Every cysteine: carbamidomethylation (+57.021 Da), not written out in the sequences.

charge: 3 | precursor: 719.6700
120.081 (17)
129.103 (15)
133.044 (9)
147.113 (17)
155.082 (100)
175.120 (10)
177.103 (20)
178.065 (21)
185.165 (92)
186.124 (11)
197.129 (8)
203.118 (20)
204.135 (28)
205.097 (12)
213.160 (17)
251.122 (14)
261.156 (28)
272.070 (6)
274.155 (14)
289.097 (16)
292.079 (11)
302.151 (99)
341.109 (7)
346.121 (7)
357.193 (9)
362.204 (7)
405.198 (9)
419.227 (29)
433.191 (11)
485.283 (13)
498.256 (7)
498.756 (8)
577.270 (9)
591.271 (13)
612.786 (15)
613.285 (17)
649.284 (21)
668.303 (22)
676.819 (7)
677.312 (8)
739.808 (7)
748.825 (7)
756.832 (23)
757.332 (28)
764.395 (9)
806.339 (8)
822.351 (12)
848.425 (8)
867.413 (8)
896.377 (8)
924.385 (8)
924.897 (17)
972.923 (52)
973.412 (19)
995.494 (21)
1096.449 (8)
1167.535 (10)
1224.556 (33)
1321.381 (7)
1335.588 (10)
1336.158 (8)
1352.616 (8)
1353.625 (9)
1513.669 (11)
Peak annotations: {"y1": 147.113, "y2": 204.135, "y3": 261.156, "y4": 362.204, "y5": 419.227, "y7": 591.271, "y9": 848.425, "y10": 995.494, "y10++": 498.256, "y12": 1167.535, "y13": 1224.556, "y13++": 612.786, "y14": 1352.616, "y14++": 676.819, "y15++": 756.832, "y16++": 822.351, "y18++": 924.385, "y19++": 972.923, "b2": 213.160, "y1-H2O": 129.103, "y2-H2O": 186.124, "y14-NH3": 1335.588, "y14-NH3++": 668.303, "a2": 185.165, "int. PG": 155.082, "int. GF-CO": 177.103, "int. GF": 205.097, "int. CQ": 289.097, "int. MC": 292.079, "int. PGF": 302.151, "int. CQG": 346.121, "int. PGFM": 433.191, "imm(F)": 120.081, "imm(C(cam))": 133.044, "y10++ M+1": 498.756, "y13++ M+1": 613.285, "y15++ M+1": 757.332, "y14 M+1": 1353.625}
Best match: VIPGFMCQGGDFTRGDGTGGK (99%)
Mods: only the fixed ones
Share of listed intensity explained: 75%
Cleavages seen: 15 of 20
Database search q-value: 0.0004
Neutral mass: 2155.988 Da
Order not fixed by the main ion series: V1-I2, G4-F5, G10-D11, T13-R14, G15-D16

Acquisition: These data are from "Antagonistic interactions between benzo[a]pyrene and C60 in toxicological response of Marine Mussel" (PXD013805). Species of origin: Mytilus galloprovincialis. Digestive gland homogenised in RIPA buffer; 100 µg protein digested by FASP with trypsin, STAGE-tip cleanup; nano RSLC separation, positive ESI on Orbitrap Velos Pro, data-dependent top-10 CID, label-free. Recorded for this sample: material: digestive gland. Digested with trypsin. Instrument: LTQ Orbitrap Velos.